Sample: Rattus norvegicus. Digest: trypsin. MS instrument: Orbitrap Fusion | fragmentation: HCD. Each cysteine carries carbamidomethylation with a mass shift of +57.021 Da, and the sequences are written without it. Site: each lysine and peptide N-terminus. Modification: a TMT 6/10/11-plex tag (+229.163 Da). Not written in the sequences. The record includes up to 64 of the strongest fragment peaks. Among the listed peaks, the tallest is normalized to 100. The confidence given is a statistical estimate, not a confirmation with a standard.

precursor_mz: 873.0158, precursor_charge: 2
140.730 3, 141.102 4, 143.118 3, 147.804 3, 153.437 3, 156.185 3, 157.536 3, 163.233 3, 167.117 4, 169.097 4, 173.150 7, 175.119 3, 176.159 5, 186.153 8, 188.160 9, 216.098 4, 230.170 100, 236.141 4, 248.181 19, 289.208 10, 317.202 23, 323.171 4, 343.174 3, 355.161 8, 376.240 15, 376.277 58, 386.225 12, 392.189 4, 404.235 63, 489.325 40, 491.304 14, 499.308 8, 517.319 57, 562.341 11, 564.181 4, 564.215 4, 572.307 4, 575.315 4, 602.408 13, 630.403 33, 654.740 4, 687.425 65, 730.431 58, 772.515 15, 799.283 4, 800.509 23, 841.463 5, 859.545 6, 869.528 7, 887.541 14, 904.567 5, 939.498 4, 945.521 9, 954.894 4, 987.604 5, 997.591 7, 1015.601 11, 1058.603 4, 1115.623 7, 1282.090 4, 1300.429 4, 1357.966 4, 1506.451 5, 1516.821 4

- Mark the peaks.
  141.102,internal PA-CO
169.097,internal PA
216.098,internal SQ
230.170,whole tag
289.208,a1
317.202,b1
355.161,internal PAAD
376.240,a2
376.277,y1
386.225,b2-H2O
404.235,b2
489.325,a3
491.304,y2
499.308,b3-H2O
517.319,b3
562.341,y3
602.408,a4
630.403,b4
687.425,b5
730.431,y5
772.515,a6
800.509,b6
841.463,y6-NH3
859.545,a7
869.528,b7-H2O
887.541,b7
945.521,y7
987.604,a8
997.591,b8-H2O
1015.601,b8
1058.603,y8
1115.623,y9

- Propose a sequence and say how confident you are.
  SSLLGISQPAADK
Conf.: very strong

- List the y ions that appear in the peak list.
  y1, y2, y3, y5, y7, y8 and y9.

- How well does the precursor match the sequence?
  The calculated m/z equals 873.0141; accordingly, the error equals +1.9 ppm.

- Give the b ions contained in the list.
  b1, b2, b3, b4, b5, b6, b7 and b8.

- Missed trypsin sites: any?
  No, none.